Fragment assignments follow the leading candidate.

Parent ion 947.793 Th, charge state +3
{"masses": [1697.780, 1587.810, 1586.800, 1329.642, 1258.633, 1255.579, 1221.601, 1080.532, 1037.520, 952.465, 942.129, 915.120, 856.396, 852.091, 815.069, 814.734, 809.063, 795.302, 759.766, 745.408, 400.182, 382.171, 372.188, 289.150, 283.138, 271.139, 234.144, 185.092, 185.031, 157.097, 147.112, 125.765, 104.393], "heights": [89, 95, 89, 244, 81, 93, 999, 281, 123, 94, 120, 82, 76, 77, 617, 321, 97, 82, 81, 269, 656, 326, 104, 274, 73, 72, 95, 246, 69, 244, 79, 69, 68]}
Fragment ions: 147.112 y1, 157.097 a2, 185.092 b2, 234.144 y2, 283.138 internal-QPG, 372.188 a4, 382.171 b4-H2O, 400.182 b4, 745.408 y7, 1080.532 y22^2, 1221.601 y25^2, 1255.579 b13, 1258.633 y12, 1586.800 y16, 1587.810 y16+i
Putative peptide: SPSQPGQSGLC(cam)GVGVTASSHTTPLTEASK
Certainty: highly likely, 90%
Chemical formula: C117H193N35O45S
Monoisotopic mass: 2840.3611 Da
Intensity explained: 58%
Cleavages seen: 8 of 28
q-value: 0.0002
Source protein: Protein WWC2 (Wwc2, Q6NXJ0)
Position in protein: 513-541
Organism: Mus musculus
Order taken from the database: S1-P2, S3-Q4, P5-Q7, S8-V13, G14-A17, S18-T22, P23-A27

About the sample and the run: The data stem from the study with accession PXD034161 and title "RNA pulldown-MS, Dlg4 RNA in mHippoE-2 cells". Sample from Mus musculus. Proteolysis was carried out with trypsin. Instrument of acquisition: Q Exactive HF.